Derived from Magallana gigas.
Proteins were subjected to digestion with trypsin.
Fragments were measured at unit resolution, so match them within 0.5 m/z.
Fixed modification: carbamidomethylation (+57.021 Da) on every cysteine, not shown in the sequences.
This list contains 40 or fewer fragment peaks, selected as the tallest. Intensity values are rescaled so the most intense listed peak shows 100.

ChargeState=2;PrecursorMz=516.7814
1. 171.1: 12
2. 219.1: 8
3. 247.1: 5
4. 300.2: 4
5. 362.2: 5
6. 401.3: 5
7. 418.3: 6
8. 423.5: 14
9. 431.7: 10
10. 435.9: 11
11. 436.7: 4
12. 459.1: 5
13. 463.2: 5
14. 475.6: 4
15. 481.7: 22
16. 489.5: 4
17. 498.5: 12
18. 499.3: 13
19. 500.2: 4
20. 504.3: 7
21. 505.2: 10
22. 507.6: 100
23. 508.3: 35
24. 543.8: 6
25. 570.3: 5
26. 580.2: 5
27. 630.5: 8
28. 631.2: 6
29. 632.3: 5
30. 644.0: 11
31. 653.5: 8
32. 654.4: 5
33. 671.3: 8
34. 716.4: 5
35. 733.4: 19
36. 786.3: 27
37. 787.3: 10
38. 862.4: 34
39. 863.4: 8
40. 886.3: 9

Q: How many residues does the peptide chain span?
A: Residue count: 10.

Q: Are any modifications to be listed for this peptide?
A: No modifications to list.

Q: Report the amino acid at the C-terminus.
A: It is lysine (K).

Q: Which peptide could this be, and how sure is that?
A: GIETDVTAVK, near certain, 99%

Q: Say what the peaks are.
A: 418.3 [y4] | 733.4 [y7 +TDV] | 862.4 [y8 +E] | 431.7 [y8^2+] | 171.1 [b2 +GI] | 886.3 [b9] | 499.3 [y5-18] | 507.6 [prec-18^2+] | 863.4 [y8 13C]